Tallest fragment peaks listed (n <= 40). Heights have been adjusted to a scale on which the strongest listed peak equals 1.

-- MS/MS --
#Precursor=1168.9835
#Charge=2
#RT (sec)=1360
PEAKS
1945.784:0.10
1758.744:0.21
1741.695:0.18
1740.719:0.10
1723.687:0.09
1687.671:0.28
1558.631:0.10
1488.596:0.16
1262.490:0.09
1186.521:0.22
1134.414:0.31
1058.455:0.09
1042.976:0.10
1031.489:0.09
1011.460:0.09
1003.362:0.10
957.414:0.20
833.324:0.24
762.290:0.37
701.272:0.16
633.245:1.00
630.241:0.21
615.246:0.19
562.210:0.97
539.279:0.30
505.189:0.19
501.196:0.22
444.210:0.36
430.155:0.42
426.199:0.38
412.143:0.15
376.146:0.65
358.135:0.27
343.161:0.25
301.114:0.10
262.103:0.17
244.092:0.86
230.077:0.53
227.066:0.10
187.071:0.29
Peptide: (+43.01)-NLTLWTSDTQGDEAEAGEGGEN - 0.90
Calculated mass: 2335.9677 Da
Precursor mass error: -6.5 ppm
Intensity explained: 56%
From protein: 14-3-3 protein zeta/delta (YWHAZ, P63104)
Species: Homo sapiens
Neutral mass: 2335.952 Da
Stretches of unproven order: N1-Q10, G11-E13, E21-N22
Annotated peaks: {"GE internal": 187.071, "y2-H2O+": 244.092, "y2+": 262.103, "y3-H2O+": 301.114, "y4-H2O+": 358.135, "y4+": 376.146, "QGDE internal": 430.155, "y5+": 505.189, "y6+": 562.210, "y7+": 633.245, "y8+": 762.290, "y9+": 833.324, "y12+": 1134.414, "b16-NH3+": 1758.744}

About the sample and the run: The biological material was derived from Homo sapiens. Experimental condition: run type: fraction series; strain: Jurkat; material: cell lysate; extract: ubiquitinated peptides (COFRADIC enrichment); method: Q Exactive. Dissociation method: HCD.